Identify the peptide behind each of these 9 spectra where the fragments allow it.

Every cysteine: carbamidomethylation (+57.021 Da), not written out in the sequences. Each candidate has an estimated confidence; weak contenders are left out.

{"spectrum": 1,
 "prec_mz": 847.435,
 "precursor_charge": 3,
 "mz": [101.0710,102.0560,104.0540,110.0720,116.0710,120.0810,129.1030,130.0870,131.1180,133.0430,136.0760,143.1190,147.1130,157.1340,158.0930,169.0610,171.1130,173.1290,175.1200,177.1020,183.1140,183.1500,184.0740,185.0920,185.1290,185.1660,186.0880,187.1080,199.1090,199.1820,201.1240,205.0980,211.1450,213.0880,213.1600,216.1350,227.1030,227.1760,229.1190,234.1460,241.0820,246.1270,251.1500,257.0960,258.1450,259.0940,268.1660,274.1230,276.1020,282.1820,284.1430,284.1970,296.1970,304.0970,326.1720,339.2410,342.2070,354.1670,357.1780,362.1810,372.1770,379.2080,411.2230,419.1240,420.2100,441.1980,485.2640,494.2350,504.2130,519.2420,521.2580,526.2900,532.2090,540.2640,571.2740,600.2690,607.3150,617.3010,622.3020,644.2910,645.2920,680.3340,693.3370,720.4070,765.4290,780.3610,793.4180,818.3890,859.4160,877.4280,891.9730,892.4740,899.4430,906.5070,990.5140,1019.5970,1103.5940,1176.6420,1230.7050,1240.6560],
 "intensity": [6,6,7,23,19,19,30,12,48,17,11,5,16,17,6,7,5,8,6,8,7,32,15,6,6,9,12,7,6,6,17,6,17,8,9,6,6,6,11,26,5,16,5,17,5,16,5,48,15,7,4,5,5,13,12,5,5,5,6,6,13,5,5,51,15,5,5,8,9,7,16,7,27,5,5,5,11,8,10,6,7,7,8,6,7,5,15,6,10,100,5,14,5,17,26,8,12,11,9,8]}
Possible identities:
1. ICE[+14.0157]DILSVLDQHLIPSATTGESK, probability 60%
2. ICED[+14.0157]ILSVLDQHLIPSATTGESK, probability 25%
Organism: Neurospora crassa | Precursor neutral mass: 2539.283 Da
Identified fragments, assuming the first: 147.11: y1 | 234.15: y2 | 420.21: y4 | 521.26: y5 | 622.30: y6 | 693.34: y7 | 877.43: y9 | 990.51: y10 | 1103.59: y11 | 1240.66: y12 | 891.97: y17++ | 274.12: b2 | 532.21: b4 | 645.29: b5 | 129.10: y1-H2O | 130.09: y1-NH3 | 216.14: y2-H2O | 859.42: y9-H2O | 246.13: a2 | 504.21: a4 | 617.30: a5 | 354.17: E[+14.0157]DI-H2O internal | 357.18: LDQ internal | 372.18: E[+14.0157]DI internal | 379.21: QHL internal | 419.12: CE[+14.0157]D internal | 485.26: E[+14.0157]DIL internal | 494.24: LDQH internal | 101.07: immonium Q | 102.06: immonium E | 110.07: immonium H | 133.04: immonium C(cam)

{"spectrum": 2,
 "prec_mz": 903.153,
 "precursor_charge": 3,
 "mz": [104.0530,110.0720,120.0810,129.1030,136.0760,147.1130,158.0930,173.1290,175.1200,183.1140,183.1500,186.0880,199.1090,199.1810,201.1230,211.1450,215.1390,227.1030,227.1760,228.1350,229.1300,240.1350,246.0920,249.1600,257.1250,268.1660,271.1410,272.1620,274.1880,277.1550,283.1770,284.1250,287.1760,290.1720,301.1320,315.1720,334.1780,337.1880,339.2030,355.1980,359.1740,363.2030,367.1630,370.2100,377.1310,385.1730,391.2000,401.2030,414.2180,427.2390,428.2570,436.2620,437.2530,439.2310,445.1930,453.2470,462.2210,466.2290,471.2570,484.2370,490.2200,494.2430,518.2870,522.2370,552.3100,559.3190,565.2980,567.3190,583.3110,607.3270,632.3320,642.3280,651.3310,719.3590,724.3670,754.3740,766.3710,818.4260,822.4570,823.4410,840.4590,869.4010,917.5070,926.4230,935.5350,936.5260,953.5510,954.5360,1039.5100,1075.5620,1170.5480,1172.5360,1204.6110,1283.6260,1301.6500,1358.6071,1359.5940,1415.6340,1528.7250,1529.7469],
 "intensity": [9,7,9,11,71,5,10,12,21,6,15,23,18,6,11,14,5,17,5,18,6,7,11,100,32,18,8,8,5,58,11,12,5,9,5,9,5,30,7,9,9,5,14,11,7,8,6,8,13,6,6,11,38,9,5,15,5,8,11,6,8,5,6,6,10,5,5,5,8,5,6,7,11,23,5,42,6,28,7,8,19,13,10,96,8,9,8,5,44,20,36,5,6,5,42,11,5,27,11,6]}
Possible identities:
1. NAALTVGNVLPLGSVPEGTVVSNVEE[+14.0157]K, probability 90%
Organism: Neurospora crassa | Precursor neutral mass: 2706.437 Da | Order not fixed by the main ion series: N1-A2, V6-V9, P11-V15, G18-T19, V24-E25
Identified fragments: 147.11: y1 | 290.17: y2 | 518.29: y4 | 632.33: y5 | 719.36: y6 | 818.43: y7 | 917.51: y8 | 1075.56: y10 | 1204.61: y11 | 1301.65: y12 | 651.33: y12++ | 186.09: b2 | 257.13: b3 | 370.21: b4 | 471.26: b5 | 840.46: b9 | 953.55: b10 | 129.10: y1-H2O | 272.16: y2-H2O | 401.20: y3-H2O | 642.33: y12-H2O++ | 453.25: b5-H2O | 552.31: b6-H2O | 724.37: b8-NH3 | 822.46: b9-H2O | 823.44: b9-NH3 | 935.54: b10-H2O | 936.53: b10-NH3 | 158.09: a2 | 229.13: a3 | 268.17: PLG internal | 271.14: VGN internal | 284.13: PEG internal | 355.20: PLGS internal | 385.17: PEGT internal | 583.31: PEGTVV internal

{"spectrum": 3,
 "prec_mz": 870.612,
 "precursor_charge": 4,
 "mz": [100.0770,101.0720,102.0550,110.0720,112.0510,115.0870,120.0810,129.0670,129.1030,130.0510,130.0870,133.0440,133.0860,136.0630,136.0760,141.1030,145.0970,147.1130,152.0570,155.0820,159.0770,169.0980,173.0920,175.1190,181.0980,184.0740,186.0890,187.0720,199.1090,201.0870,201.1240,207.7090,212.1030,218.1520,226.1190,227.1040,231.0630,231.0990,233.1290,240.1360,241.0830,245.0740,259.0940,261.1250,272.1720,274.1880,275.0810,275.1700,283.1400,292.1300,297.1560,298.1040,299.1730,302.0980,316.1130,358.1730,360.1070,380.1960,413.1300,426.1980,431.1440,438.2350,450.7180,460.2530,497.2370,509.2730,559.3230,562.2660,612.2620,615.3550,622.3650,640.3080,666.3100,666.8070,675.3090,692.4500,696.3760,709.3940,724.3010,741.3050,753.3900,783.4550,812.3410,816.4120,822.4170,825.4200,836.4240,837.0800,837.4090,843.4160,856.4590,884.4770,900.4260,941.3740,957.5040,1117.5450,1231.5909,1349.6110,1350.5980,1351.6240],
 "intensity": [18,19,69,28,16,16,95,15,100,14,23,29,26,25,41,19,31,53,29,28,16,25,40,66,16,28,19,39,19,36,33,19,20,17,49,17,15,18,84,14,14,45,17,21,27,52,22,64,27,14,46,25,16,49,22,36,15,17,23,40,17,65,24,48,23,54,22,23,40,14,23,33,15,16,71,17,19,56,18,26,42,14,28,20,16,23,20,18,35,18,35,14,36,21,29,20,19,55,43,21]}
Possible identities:
1. ATPGAAEADEAEADDEEGEDLCNCTFSLAYGAK at M+2, probability 90%
Organism: Neurospora crassa | Precursor neutral mass: 3478.419 Da (M+2 peak) | Order not fixed by the main ion series: A1-T2, P3-C22
Identified fragments: 147.11: y1 | 218.15: y2 | 275.17: y3 | 438.24: y4 | 509.27: y5 | 622.37: y6 | 709.39: y7 | 856.46: y8 | 957.50: y9 | 1117.55: y10 | 1231.59: y11 | 173.09: b2 | 129.10: y1-H2O | 130.09: y1-NH3 | 201.12: y2-NH3 | 155.08: b2-H2O | 380.20: b5-H2O | 145.10: a2 | 226.12: PGA internal | 292.13: AYG internal | 297.16: PGAA internal | 298.10: EAD-H2O internal | 302.10: ADD internal | 316.11: EAD internal | 360.11: DDE internal | 426.20: PGAAE internal | 431.14: EADD internal | 497.24: PGAAEA internal | 102.06: immonium E | 120.08: immonium F | 133.04: immonium C(cam) | 136.08: immonium Y

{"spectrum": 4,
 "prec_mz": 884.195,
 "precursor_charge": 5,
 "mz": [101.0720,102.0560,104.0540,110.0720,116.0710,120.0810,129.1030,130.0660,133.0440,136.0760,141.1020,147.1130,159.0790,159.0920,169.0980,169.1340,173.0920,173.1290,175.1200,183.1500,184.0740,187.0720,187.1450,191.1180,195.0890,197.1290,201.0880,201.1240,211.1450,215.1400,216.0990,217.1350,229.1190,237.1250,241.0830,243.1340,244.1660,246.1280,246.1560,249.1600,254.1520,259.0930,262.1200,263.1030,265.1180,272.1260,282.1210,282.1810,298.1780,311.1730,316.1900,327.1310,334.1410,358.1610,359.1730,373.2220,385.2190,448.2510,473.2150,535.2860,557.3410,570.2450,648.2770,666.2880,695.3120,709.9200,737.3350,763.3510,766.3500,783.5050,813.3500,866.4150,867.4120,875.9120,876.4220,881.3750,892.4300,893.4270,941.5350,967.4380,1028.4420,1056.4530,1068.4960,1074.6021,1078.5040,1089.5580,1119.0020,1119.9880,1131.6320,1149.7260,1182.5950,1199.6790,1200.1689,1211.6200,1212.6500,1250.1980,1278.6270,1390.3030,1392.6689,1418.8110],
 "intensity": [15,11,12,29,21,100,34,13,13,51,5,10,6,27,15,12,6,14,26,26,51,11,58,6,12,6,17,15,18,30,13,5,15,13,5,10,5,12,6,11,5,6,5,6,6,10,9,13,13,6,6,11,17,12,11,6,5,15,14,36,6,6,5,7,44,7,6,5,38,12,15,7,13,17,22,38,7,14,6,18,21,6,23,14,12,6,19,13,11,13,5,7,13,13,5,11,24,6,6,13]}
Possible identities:
1. GHSPSEAFNETVEEATQSLYPLIGAHGMDWMFDACSTTAR at M+3, probability 75%
2. GHSPSEAFNETVEEATQ[+0.9840]SLYPLIGAHGMDWMFDACSTTAR at M+2, probability 10%
3. GHSPSEAFN[+0.9840]ETVEEATQSLYPLIGAHGMDWMFDACSTTAR at M+2, probability 5%
Organism: Neurospora crassa | Precursor neutral mass: 4415.939 Da (M+3 peak)
Identified fragments, assuming the first: 175.12: y1 | 246.16: y2 | 448.25: y4 | 535.29: y5 | 695.31: y6 | 766.35: y7 | 881.38: y8 | 1028.44: y9 | 1119.00: y20++ | 867.41: y23+++ | 967.44: y26+++ | 195.09: b2 | 282.12: b3 | 666.29: b7 | 813.35: b8 | 1056.45: b10 | 648.28: b7-H2O | 570.25: b11-H2O++ | 272.13: SPS internal | 334.14: FDA internal | 358.16: VEE internal | 101.07: immonium Q | 102.06: immonium E | 104.05: immonium M | 110.07: immonium H | 120.08: immonium F | 133.04: immonium C(cam) | 136.08: immonium Y | 159.09: immonium W

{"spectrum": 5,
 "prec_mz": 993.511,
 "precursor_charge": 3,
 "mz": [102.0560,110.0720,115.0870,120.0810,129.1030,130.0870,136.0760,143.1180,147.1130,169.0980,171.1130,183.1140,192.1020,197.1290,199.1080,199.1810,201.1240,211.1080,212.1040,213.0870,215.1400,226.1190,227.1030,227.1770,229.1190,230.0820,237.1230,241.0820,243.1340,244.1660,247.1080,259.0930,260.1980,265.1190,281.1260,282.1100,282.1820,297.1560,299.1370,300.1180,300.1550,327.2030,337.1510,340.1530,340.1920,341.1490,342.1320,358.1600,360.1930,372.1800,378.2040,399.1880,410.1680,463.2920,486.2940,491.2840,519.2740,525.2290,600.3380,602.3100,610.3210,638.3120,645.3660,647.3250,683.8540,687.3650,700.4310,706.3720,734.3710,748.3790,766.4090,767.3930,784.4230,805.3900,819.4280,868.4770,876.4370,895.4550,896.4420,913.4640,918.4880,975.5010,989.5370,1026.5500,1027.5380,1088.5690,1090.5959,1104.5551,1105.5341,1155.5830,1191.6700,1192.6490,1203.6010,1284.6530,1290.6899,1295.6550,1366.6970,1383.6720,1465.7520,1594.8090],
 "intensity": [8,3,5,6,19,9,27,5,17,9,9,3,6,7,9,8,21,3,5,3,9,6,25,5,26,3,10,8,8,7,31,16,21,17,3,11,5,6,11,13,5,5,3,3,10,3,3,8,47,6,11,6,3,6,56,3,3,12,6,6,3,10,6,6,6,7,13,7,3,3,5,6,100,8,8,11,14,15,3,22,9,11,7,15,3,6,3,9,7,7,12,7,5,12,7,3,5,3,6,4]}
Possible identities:
1. YTLIGPLNHQSAAVEVEELEPSNPELK at M+1, probability 99%
Organism: Neurospora crassa | Precursor neutral mass: 2977.511 Da (M+1 peak) | Order not fixed by the main ion series: Y1-T2, G5-P6, L7-A12, P24-E25
Identified fragments: 147.11: y1 | 260.20: y2 | 486.29: y4 | 600.34: y5 | 687.37: y6 | 784.42: y7 | 913.46: y8 | 1026.55: y9 | 1155.58: y10 | 1284.65: y11 | 265.12: b2 | 378.20: b3 | 491.28: b4 | 645.37: b6 | 1295.66: b12 | 1366.70: b13 | 683.85: b13++ | 1465.75: b14 | 1594.81: b15 | 129.10: y1-H2O | 130.09: y1-NH3 | 766.41: y7-H2O | 767.39: y7-NH3 | 895.46: y8-H2O | 896.44: y8-NH3 | 247.11: b2-H2O | 360.19: b3-H2O | 1088.57: b20-H2O++ | 237.12: a2 | 463.29: a4 | 143.12: IG-CO internal | 171.11: IG internal | 197.13: TL-H2O internal | 199.11: EP-CO internal | 199.18: LI-CO internal | 201.12: VE-CO internal | 211.11: VE-H2O internal | 212.10: NP internal | 215.14: TL internal | 227.10: EP internal | 227.18: LI internal | 229.12: VE internal | 241.08: EE-H2O internal | 243.13: EL internal | 259.09: EE internal | 281.13: PSN-H2O internal | 299.14: PSN internal | 300.16: AVE internal | 340.15: EVE-H2O internal | 341.15: NPE internal | 358.16: EVE internal | 372.18: EEL internal | 525.23: PSNPE internal | 638.31: PSNPEL internal | 102.06: immonium E | 110.07: immonium H | 136.08: immonium Y

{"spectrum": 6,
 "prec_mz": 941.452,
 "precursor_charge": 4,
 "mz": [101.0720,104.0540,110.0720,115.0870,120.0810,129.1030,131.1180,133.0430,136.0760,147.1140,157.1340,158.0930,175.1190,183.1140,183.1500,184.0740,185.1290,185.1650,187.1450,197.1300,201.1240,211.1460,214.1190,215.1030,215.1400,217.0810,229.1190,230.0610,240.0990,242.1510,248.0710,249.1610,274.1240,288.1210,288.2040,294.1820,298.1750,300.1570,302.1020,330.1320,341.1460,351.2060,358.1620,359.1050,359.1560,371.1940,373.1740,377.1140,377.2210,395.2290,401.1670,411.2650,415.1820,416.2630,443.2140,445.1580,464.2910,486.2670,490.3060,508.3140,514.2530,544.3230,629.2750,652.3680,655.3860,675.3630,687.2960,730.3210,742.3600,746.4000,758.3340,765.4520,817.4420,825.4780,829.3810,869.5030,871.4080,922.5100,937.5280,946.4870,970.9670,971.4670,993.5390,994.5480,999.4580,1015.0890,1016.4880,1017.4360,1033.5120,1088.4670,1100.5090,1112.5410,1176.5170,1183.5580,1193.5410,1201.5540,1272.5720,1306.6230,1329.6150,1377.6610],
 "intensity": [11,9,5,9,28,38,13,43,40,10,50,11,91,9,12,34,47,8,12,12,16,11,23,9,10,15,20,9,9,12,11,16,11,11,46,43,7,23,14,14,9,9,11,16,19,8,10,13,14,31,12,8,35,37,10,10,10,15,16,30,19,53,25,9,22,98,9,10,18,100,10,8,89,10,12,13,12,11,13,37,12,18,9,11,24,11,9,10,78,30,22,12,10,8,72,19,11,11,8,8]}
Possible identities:
1. LADDVDLEQIAAETHGYVGSDIAALCSEAAMQQIR at M+2, probability 99%
Organism: Neurospora crassa | Precursor neutral mass: 3761.779 Da (M+2 peak) | Order not fixed by the main ion series: L1-A2, A11-V18, G19-D21, I22-A23
Identified fragments: 175.12: y1 | 288.20: y2 | 416.26: y3 | 544.32: y4 | 675.36: y5 | 746.40: y6 | 817.44: y7 | 946.49: y8 | 1033.51: y9 | 1193.54: y10 | 1306.62: y11 | 1377.66: y12 | 185.13: b2 | 300.16: b3 | 415.18: b4 | 514.25: b5 | 629.28: b6 | 742.36: b7 | 871.41: b8 | 999.46: b9 | 1112.54: b10 | 970.97: b18++ | 1100.51: b21++ | 158.09: y1-NH3 | 1016.49: y9-NH3 | 1176.52: y10-NH3 | 1183.56: b23-H2O++ | 157.13: a2 | 971.47: a9 | 201.12: DL-CO internal | 215.10: DV internal | 217.08: SE internal | 229.12: DL internal | 230.06: CS-H2O internal | 242.15: QI internal | 248.07: CS internal | 274.12: LC internal | 288.12: SEA internal | 330.13: DDV internal | 358.16: DLE internal | 359.11: CSE-H2O internal | 359.16: VGSD internal | 371.19: LEQ internal | 373.17: AAET internal | 377.11: CSE internal | 401.17: ADDV internal | 443.21: DVDL internal | 445.16: DDVD internal | 101.07: immonium Q | 104.05: immonium M | 110.07: immonium H | 133.04: immonium C(cam) | 136.08: immonium Y

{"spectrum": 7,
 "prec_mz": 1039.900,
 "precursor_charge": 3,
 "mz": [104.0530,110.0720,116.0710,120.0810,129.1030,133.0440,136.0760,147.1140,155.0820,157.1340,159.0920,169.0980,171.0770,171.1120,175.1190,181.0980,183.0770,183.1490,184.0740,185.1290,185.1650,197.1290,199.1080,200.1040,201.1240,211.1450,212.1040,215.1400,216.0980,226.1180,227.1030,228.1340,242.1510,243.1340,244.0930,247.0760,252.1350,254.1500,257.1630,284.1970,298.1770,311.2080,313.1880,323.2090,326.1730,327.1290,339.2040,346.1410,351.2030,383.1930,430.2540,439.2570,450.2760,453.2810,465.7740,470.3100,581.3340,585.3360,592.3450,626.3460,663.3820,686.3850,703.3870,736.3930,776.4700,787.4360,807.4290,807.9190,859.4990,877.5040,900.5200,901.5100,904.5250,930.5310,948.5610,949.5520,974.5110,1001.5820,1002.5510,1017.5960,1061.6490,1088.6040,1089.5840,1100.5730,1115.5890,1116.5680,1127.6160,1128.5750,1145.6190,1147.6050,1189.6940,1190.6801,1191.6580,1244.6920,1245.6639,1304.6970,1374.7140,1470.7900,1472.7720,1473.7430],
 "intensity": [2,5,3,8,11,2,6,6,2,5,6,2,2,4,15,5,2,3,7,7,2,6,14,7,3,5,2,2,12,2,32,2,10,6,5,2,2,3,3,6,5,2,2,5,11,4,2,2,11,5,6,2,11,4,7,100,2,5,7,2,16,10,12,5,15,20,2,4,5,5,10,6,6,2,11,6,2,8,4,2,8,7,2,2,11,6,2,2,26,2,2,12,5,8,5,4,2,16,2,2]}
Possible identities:
1. AGIPPGVVNVITALENTPEVGSTLTTDPVVR at M+1, probability 90%
2. AGIPPGVVNVITALEN[+0.9840]TPEVGSTLTTDPVVR, probability 10%
Organism: Neurospora crassa | Precursor neutral mass: 3116.678 Da (M+1 peak) | Order not fixed by the main ion series: A1-I3, P5-V7, V8-V10, T12-A13, L14-T17, P18-E19, P28-V30
Identified fragments, assuming the first: 175.12: y1 | 470.31: y4 | 585.34: y5 | 686.39: y6 | 787.44: y7 | 900.52: y8 | 1001.58: y9 | 1088.60: y10 | 1145.62: y11 | 1244.69: y12 | 1470.79: y14 | 242.15: b3 | 339.20: b4 | 592.35: b7 | 904.53: b10 | 1017.60: b11 | 1189.69: b13 | 257.16: y2-NH3 | 453.28: y4-NH3 | 1127.62: y11-H2O | 1128.58: y11-NH3 | 1147.61: y22-H2O++ | 311.21: a4 | 252.14: PPG internal | 254.15: PGV internal | 313.19: VVN internal | 326.17: PEV internal | 351.20: PPGV internal | 383.19: PEVG internal | 450.28: PPGVV internal

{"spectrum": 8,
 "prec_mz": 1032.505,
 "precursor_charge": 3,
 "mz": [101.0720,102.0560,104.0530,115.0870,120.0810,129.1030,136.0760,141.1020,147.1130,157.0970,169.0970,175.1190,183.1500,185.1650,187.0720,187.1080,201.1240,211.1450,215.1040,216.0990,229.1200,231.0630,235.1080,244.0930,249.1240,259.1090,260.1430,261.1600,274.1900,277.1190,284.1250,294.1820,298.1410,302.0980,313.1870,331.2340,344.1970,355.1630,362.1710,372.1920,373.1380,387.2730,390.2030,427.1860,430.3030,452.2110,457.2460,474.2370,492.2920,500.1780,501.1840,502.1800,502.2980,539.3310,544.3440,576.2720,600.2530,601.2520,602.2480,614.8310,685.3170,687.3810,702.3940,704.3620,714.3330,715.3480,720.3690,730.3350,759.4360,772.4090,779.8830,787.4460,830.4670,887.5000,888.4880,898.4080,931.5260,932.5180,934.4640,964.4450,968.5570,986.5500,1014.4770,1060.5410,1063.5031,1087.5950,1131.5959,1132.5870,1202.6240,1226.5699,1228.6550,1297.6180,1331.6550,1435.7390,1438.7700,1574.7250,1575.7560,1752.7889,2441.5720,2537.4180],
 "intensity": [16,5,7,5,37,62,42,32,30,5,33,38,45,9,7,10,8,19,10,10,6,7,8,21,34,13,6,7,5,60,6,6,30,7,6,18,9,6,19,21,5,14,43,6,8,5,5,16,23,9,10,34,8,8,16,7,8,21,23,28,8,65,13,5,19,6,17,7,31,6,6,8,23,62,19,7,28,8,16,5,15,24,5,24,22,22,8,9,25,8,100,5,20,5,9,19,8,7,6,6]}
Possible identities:
1. MKVDFVDVEYADDQPLPAETASQNVALK at M+2, probability 85%
2. MKVDFVDVEYADDQ[+0.9840]PLPAETASQNVALK at M+1, probability 15%
Organism: Neurospora crassa | Precursor neutral mass: 3094.493 Da (M+2 peak) | Order not fixed by the main ion series: M1-K2, V3-D4, F5-V6, D7-V8, D12-Q14, A18-E19, S22-Q23, A26-L27
Identified fragments, assuming the first: 147.11: y1 | 331.23: y3 | 430.30: y4 | 544.34: y5 | 759.44: y7 | 830.47: y8 | 931.53: y9 | 1131.60: y11 | 1228.66: y12 | 614.83: y12++ | 1438.77: y14 | 260.14: b2 | 474.24: b4 | 720.37: b6 | 934.46: b8 | 1063.50: b9 | 1226.57: b10 | 1297.62: b11 | 1752.79: b15 | 129.10: y1-H2O | 298.14: PAE internal | 302.10: ADD internal | 362.17: VDF internal | 101.07: immonium Q | 102.06: immonium E | 104.05: immonium M | 120.08: immonium F | 136.08: immonium Y

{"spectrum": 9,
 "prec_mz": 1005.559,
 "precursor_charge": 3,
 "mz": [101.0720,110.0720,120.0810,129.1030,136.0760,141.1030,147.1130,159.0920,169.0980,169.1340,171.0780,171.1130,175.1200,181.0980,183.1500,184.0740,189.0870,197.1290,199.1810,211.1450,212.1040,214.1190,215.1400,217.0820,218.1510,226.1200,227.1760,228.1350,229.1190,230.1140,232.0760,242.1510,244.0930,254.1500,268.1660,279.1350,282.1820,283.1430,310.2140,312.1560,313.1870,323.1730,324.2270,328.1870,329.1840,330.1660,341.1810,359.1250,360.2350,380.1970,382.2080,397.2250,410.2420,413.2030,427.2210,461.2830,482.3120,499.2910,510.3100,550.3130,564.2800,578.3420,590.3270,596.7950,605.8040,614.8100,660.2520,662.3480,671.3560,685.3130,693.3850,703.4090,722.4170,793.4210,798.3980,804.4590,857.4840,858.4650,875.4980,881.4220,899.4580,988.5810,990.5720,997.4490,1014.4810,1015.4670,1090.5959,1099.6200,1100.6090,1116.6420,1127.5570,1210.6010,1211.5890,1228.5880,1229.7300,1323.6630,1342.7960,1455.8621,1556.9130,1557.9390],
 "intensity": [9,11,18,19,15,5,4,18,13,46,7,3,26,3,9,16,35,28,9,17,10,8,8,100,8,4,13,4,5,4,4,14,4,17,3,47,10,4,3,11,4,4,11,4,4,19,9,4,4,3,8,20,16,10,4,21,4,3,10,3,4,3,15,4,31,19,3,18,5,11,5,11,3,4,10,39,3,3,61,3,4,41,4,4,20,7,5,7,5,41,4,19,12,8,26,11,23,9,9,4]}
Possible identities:
1. SEIPVGSTQDLTDLTLLLQLATLETGKR at M+2, probability 99%
Organism: Neurospora crassa | Precursor neutral mass: 3013.655 Da (M+2 peak) | Order not fixed by the main ion series: S1-E2, V5-Q9, D13-L14, T15-L16, G26-K27
Identified fragments: 175.12: y1 | 360.24: y3 | 461.28: y4 | 590.33: y5 | 703.41: y6 | 804.46: y7 | 875.50: y8 | 988.58: y9 | 1116.64: y10 | 1229.73: y11 | 1342.80: y12 | 1556.91: y14 | 217.08: b2 | 330.17: b3 | 427.22: b4 | 899.46: b9 | 1014.48: b10 | 1127.56: b11 | 1228.59: b12 | 857.48: y8-H2O | 858.47: y8-NH3 | 1099.62: y10-NH3 | 550.31: y10-NH3++ | 312.16: b3-H2O | 881.42: b9-H2O | 997.45: b10-NH3 | 1210.60: b12-H2O | 1211.59: b12-NH3 | 189.09: a2 | 169.13: PV-CO internal | 183.15: IP-CO internal | 197.13: PV internal | 199.18: LL-CO internal | 211.15: IP internal | 212.10: TQ-H2O internal | 215.14: LT internal | 227.18: LL internal | 229.12: DL internal | 230.11: TQ internal | 242.15: LQ internal | 244.09: QD internal | 254.15: PVG internal | 310.21: IPV internal | 313.19: QLA internal | 341.18: PVGS internal | 101.07: immonium Q

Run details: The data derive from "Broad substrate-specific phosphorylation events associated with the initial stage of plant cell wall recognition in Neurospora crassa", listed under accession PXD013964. The specimen is from Neurospora crassa. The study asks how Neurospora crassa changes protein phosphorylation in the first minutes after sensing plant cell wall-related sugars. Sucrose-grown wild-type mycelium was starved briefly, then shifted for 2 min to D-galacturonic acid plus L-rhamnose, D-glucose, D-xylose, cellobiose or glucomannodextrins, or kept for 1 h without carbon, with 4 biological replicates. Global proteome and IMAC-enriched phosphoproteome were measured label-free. Proteolytic enzyme: trypsin. MS instrument: Q Exactive.